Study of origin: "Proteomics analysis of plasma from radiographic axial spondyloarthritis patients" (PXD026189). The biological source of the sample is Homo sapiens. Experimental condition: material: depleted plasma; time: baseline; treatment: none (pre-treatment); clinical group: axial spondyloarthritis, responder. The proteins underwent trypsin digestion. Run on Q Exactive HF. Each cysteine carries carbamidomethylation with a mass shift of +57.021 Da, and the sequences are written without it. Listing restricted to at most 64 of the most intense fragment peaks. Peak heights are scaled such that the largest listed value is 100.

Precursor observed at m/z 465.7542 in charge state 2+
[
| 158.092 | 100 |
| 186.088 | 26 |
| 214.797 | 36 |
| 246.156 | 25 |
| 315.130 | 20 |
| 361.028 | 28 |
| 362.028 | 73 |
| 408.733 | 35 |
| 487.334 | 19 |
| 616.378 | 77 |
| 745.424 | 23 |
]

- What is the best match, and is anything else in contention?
  NAEELKAR
Confidence: near certain

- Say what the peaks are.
  a2 158.092
y5 616.378
y7(2+) 408.733
b2 186.088
y2 246.156
y6 745.424
b3 315.130
y4 487.334